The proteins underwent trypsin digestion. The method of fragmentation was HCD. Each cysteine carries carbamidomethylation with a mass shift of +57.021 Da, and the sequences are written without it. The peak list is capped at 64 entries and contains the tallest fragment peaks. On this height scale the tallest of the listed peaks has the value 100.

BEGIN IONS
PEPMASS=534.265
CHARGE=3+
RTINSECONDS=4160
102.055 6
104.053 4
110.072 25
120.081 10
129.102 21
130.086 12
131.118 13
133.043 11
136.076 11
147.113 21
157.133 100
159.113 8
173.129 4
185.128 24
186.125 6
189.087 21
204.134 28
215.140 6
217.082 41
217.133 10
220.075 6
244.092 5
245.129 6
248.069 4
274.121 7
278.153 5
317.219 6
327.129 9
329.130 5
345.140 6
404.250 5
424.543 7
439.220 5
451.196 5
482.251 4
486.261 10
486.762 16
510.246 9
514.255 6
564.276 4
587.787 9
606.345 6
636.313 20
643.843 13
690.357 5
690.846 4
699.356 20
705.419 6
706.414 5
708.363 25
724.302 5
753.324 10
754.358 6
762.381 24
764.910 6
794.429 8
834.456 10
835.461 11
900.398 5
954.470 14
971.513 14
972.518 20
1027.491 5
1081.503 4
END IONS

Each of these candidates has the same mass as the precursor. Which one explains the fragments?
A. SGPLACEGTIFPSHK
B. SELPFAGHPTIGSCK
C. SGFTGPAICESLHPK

Best fit: B

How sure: confident
What each peak is:
* 102.055 = imm E
* 110.072 = imm H
* 120.081 = imm F
* 129.102 = y1-H2O
* 130.086 = y1-NH3
* 133.043 = imm C(cam)
* 147.113 = y1
* 189.087 = a2
* 217.082 = b2
* 424.543 = y12³⁺
* 451.196 = y4
* 510.246 = b10-H2O²⁺
* 514.255 = y10²⁺
* 564.276 = y5
* 587.787 = y11²⁺
* 636.313 = y12²⁺
* 762.381 = y7
* 1027.491 = y10
Probably co-isolated: ALENTVHEVTTSIGK, charge 3, m/z 533.62; its peaks: b2 185.128, y2 204.134, y3 317.219, y4 404.250, y6 606.345, y8 834.456, y9 971.513